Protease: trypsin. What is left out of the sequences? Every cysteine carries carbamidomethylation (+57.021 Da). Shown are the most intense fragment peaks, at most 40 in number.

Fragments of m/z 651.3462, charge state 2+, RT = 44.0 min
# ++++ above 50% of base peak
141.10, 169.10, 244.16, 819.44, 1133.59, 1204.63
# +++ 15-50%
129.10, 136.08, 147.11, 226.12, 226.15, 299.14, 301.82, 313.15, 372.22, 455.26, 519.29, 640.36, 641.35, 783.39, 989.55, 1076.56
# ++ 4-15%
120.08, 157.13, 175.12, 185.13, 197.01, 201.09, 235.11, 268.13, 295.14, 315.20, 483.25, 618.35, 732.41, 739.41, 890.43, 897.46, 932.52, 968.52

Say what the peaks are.
147.11: y1 +K
244.16: y2 +P
315.20: y3 +A
372.22: y4 +G
519.29: y5 +F
618.35: y6 +V
732.41: y7 +N
819.44: y8 +S
932.52: y9 +L
989.55: y10 +G
1076.56: y11 +S
1133.59: y12 +G
1204.63: y13 +A
169.10: b2 +PA
226.12: b3 +G
313.15: b4 +S
483.25: b6 +GL
783.39: b9 +SNV
129.10: y1-H2O
226.15: y2-H2O
295.14: b4-H2O
141.10: a2
455.26: a6
120.08: immonium F

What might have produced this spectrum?
PAGSGLSNVFGAPK (very strong)